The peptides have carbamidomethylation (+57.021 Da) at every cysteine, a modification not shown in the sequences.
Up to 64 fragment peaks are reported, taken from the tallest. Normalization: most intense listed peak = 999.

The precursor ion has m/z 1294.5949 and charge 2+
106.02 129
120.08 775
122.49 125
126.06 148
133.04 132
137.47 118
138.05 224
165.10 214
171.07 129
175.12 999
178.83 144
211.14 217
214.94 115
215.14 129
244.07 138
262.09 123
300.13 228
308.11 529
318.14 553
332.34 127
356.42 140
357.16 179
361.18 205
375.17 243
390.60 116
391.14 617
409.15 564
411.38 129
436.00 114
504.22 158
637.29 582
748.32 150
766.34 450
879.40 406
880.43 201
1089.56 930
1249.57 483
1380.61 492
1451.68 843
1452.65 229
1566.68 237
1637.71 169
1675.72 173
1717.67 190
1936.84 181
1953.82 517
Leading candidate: FCTLLGGTTADAMCPILEFEADR
ID confidence: firm, 99%
PTMs: only the fixed ones
Molecular formula: C111H174N28O37S3
Mass error: -0.2 ppm
Intensity explained: 57%
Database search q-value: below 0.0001
Species: Mus musculus
Annotated peaks:
106.02 129 ?
120.08 775 imm F
122.49 125 ?
126.06 148 ?
133.04 132 imm C(cam)
137.47 118 ?
138.05 224 ?
165.10 214 ?
171.07 129 ?
175.12 999 y1
178.83 144 ?
211.14 217 internal PI
214.94 115 ?
215.14 129 internal TL
244.07 138 internal CT-H2O
262.09 123 internal CT
300.13 228 ?
308.11 529 b2
318.14 553 ?
332.34 127 ?
356.42 140 ?
357.16 179 internal CTL-H2O
361.18 205 y3
375.17 243 internal CTL
390.60 116 ?
391.14 617 b3-H2O
409.15 564 b3
411.38 129 ?
436.00 114 ?
504.22 158 b4-H2O
637.29 582 y5
748.32 150 y6-H2O
766.34 450 y6
879.40 406 ?
880.43 201 ?
1089.56 930 y9
1249.57 483 y10
1380.61 492 ?
1451.68 843 ?
1452.65 229 ?
1566.68 237 y13
1637.71 169 ?
1675.72 173 ?
1717.67 190 ?
1936.84 181 y18-NH3
1953.82 517 ?

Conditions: Organism: Mus musculus. The proteins were cleaved with trypsin. Recorded on Q Exactive.